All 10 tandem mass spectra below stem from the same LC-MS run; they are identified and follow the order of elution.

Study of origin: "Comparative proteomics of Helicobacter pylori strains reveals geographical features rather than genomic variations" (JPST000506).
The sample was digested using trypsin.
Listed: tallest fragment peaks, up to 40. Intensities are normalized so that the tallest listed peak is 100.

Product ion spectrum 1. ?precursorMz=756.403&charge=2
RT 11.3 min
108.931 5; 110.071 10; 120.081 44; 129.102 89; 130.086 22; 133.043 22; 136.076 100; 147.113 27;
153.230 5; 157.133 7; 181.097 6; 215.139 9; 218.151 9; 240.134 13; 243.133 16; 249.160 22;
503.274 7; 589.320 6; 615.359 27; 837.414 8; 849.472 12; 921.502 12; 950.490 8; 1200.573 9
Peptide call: KEEYLFIEELAK, 90%
PTMs: none
Elemental formula: C71H110N14O22
Calculated mass: 1510.7919 Da
Organism: Helicobacter pylori
Ion assignments: 147.113 is y1, 218.151 is y2, 589.320 is y5, 849.472 is y7, 129.102 is y1-H2O, 130.086 is y1-NH3, 240.134 is b2-H2O, 215.139 is int(IE-CO), 243.133 is int(IE), 120.081 is immonium F, 136.076 is immonium Y

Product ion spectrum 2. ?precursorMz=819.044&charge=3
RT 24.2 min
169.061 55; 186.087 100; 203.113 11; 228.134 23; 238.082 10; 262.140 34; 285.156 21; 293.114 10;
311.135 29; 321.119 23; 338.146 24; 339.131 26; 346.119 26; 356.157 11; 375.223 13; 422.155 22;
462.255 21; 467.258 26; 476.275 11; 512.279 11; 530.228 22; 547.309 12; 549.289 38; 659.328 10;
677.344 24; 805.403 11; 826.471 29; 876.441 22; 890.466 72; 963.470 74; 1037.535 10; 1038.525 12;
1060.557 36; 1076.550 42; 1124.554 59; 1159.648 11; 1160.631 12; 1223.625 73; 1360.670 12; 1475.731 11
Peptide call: ANC[Carbamidomethyl]TYEEINHFLSAQQSSLDK, 99%
PTMs: carbamidomethylation on C3
Elemental formula: C104H159N29O38S
Calculated mass: 2454.1122 Da
Ion assignments: 262.140 is y2, 375.223 is y3, 462.255 is y4, 549.289 is y5, 677.344 is y6, 805.403 is y7, 876.441 is y8, 963.470 is y9, 1076.550 is y10, 1223.625 is y11, 1360.670 is y12, 186.087 is b2, 346.119 is b3, 659.328 is y6-H2O, 169.061 is b2-NH3, 293.114 is int(YE), 422.155 is int(YEE)
Probably co-isolated: GGIGQVSFPM[Oxidation]VADITK, charge 2, m/z 818.43; its peaks: 228.134 is b3, 285.156 is b4, 476.275 is y4, 512.279 is b6, 547.309 is y5, 890.466 is y8, 1037.535 is y9, 1124.554 is y10

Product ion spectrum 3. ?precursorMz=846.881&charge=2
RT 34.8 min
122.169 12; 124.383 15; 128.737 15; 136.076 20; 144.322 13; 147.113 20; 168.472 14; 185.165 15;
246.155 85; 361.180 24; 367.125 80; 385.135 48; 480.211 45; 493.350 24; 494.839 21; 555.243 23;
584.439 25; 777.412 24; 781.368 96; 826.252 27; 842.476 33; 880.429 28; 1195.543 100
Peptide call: [Gln->pyro-Glu]-QDGTLGEEVC[Carbamidomethyl]FIDAR, 99%
PTMs: cyclisation to pyroglutamate on the N-terminus and carbamidomethylation on C10
Elemental formula: C71H109N19O27S
Calculated mass: 1691.7461 Da
Organism: Helicobacter pylori
Ion assignments: 246.155 is y2, 361.180 is y3, 781.368 is y6, 880.429 is y7, 1195.543 is y10, 385.135 is b4, 555.243 is b6, 367.125 is b4-H2O, 480.211 is b5-H2O

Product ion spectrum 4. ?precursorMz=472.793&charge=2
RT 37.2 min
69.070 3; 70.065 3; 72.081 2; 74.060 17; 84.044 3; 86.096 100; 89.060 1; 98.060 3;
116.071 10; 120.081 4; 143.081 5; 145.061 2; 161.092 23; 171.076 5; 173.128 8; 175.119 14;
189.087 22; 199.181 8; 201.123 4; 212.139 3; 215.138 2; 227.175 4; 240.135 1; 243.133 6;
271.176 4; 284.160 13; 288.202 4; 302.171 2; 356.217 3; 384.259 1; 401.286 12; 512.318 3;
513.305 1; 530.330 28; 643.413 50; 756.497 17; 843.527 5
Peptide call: TSILELLR, 99%
PTMs: none
Elemental formula: C42H77N11O13
Calculated mass: 943.5702 Da
Ion assignments: 175.119 is y1, 288.202 is y2, 401.286 is y3, 530.330 is y4, 643.413 is y5, 756.497 is y6, 843.527 is y7, 189.087 is b2, 302.171 is b3, 271.176 is y2-NH3, 384.259 is y3-NH3, 512.318 is y4-H2O, 513.305 is y4-NH3, 171.076 is b2-H2O, 284.160 is b3-H2O, 74.060 is a1, 161.092 is a2, 173.128 is int(SI-CO), 199.181 is int(IL-CO), 201.123 is int(SI), 215.138 is int(LE-CO), 227.175 is int(IL), 243.133 is int(LE), 356.217 is int(ILE), 84.044 is immonium E-H2O, 86.096 is immonium L/I

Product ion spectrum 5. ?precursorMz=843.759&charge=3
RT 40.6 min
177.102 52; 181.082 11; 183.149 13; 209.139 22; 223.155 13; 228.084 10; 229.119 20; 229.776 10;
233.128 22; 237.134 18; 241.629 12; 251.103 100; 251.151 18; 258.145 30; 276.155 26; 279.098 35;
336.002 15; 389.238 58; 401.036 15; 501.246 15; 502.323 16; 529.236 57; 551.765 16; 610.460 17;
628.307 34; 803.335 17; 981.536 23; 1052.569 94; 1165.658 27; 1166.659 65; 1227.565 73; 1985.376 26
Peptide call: DYIHVDDLANAHLASYQTLLEK, 90%
PTMs: none
Elemental formula: C113H173N29O37
Calculated mass: 2528.2547 Da
Ion assignments: 276.155 is y2, 389.238 is y3, 502.323 is y4, 981.536 is y8, 1052.569 is y9, 1165.658 is y10, 279.098 is b2, 529.236 is b4, 628.307 is b5, 1227.565 is b11, 258.145 is y2-H2O, 251.103 is a2, 501.246 is a4, 209.139 is int(HV-CO), 223.155 is int(IH-CO), 229.119 is int(DL), 237.134 is int(HV), 251.151 is int(IH)

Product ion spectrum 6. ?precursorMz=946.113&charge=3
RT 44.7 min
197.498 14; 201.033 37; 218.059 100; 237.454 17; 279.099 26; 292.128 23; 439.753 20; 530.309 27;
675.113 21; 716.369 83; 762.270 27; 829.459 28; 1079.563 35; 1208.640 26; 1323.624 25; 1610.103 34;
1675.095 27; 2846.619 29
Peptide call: GC[Carbamidomethyl]YDEGIIHNQLLDESYLGEHVFK, 90%
PTMs: carbamidomethylation on C2
Elemental formula: C126H186N32O41S
Calculated mass: 2835.3174 Da
Organism: Helicobacter pylori
Ion assignments: 530.309 is y4, 716.369 is y6, 829.459 is y7, 1079.563 is y9, 1323.624 is y11, 218.059 is b2, 279.099 is int(YD)

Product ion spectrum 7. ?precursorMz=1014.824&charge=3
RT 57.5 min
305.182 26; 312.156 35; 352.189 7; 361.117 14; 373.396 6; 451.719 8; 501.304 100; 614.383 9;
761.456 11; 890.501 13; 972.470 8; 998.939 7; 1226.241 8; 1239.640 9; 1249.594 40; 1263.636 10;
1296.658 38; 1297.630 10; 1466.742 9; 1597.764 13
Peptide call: LKAEC[Carbamidomethyl]AELGYNPVDWGGEYEFIPVSAK, 90%
PTMs: carbamidomethylation on C5
Elemental formula: C139H204N32O43S
Calculated mass: 3041.4481 Da
Organism: Helicobacter pylori
Ion assignments: 305.182 is y3, 501.304 is y5, 614.383 is y6, 761.456 is y7, 890.501 is y8, 1239.640 is y11, 1296.658 is y12, 1597.764 is y14, 972.470 is b9, 1249.594 is b11, 312.156 is int(PVD), 361.117 is int(AEC[Carbamidomethyl])

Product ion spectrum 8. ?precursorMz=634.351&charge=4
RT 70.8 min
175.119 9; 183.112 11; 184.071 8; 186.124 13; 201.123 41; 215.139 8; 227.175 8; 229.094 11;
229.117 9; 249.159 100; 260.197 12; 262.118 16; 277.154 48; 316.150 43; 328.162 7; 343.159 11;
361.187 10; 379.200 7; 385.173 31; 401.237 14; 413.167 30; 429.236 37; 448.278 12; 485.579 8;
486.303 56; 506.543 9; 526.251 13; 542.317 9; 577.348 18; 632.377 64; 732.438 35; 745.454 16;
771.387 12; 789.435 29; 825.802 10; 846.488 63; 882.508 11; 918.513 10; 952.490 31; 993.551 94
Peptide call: ISDILNDINNVSLQLHVKEELK, 90%
PTMs: none
Elemental formula: C111H188N30O37
Calculated mass: 2533.3752 Da
Organism: Helicobacter pylori
Ion assignments: 260.197 is y2, 745.454 is y6, 249.159 is y6^3, 882.508 is y7, 201.123 is b2, 316.150 is b3, 429.236 is b4, 542.317 is b5, 771.387 is b7, 183.112 is b2-H2O, 401.237 is a4, 328.162 is int(NNV), 343.159 is int(LND)

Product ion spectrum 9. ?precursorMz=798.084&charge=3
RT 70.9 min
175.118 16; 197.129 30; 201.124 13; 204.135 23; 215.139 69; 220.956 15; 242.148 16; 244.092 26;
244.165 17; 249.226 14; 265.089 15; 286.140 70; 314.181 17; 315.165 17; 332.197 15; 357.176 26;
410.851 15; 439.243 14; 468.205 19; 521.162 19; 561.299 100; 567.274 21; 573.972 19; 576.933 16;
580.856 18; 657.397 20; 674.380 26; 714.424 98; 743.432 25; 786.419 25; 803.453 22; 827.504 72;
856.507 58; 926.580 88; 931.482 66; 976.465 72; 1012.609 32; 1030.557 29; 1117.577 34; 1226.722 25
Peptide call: LGDIANYLTSNLSVEQITQQGK, 90%
PTMs: none
Elemental formula: C103H170N28O37
Calculated mass: 2391.2282 Da
Ion assignments: 204.135 is y2, 332.197 is y3, 561.299 is y5, 674.380 is y6, 931.482 is y8, 1030.557 is y9, 1117.577 is y10, 286.140 is b3, 314.181 is y3-H2O, 315.165 is y3-NH3, 567.274 is b6-NH3, 357.176 is int(VEQ)

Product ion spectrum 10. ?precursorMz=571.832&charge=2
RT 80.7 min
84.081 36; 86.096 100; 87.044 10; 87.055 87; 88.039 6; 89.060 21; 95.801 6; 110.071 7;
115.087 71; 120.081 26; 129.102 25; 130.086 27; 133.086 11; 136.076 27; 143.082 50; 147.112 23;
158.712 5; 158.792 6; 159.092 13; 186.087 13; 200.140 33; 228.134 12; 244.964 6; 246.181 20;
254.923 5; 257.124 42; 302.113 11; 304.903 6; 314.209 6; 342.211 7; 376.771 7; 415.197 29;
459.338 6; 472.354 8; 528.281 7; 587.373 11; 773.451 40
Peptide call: AANLWDLIVK, 99%
PTMs: none
Elemental formula: C54H87N13O14
Calculated mass: 1141.6495 Da
Organism: Helicobacter pylori
Ion assignments: 147.112 is y1, 246.181 is y2, 472.354 is y4, 587.373 is y5, 773.451 is y6, 143.082 is b2, 257.124 is b3, 129.102 is y1-H2O, 130.086 is y1-NH3, 115.087 is a2, 186.087 is int(AN), 200.140 is int(NL-CO), 228.134 is int(NL), 302.113 is int(WD), 415.197 is int(LWD), 528.281 is int(LWDL), 84.081 is immonium K-NH3, 86.096 is immonium L/I, 87.055 is immonium N, 88.039 is immonium D, 159.092 is immonium W